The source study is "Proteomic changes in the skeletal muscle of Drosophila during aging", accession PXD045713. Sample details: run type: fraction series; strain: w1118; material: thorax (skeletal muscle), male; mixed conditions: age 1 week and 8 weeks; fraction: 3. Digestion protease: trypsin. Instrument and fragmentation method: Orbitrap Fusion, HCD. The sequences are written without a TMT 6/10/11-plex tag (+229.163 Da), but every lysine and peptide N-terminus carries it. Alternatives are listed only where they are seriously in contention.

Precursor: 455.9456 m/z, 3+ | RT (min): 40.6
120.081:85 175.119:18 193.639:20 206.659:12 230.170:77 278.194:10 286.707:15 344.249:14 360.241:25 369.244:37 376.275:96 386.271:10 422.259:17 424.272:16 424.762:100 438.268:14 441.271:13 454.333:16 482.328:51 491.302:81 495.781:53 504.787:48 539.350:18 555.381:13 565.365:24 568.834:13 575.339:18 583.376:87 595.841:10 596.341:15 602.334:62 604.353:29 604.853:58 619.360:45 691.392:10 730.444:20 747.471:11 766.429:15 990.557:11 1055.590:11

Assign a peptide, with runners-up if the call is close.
{"RLTFQDK": "confident, 99%"}

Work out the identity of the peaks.
120.081	Imm-F
193.639	b_1^2+
230.170	intact tag
376.275	y_1
386.271	b_1
438.268	b_5^2+
482.328	b_2-NH3
491.302	y_2
495.781	b_6^2+
583.376	b_3-NH3
602.334	y_3-NH3
619.360	y_3
730.444	b_4-NH3
747.471	b_4
766.429	y_4
990.557	b_6